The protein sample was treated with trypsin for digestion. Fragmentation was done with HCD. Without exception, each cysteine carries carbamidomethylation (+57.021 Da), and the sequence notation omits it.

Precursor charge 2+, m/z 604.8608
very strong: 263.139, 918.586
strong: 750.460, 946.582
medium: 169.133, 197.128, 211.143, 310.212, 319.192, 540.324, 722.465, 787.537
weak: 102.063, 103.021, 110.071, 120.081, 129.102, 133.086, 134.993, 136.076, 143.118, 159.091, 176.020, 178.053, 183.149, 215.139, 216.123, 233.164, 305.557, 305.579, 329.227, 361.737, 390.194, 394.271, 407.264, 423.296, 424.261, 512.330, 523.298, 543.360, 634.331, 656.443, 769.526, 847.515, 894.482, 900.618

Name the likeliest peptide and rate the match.
1. NRVGLPLPVPF [0.98]

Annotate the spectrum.
263.139: y(2)
540.324: b(5)
319.192: b(6)^2+
750.460: b(7)
847.515: b(8)
424.261: b(8)^2+
946.582: b(9)
523.298: b(5)-NH3
512.330: a(5)
722.465: a(7)
918.586: a(9)
169.133: PV-CO internal
183.149: LP-CO internal
197.128: PV internal
211.143: LP internal
310.212: LPV internal
407.264: PLPV internal
120.081: imm. F

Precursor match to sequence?
Calculation gives m/z 604.8611, hence an error of -0.6 ppm.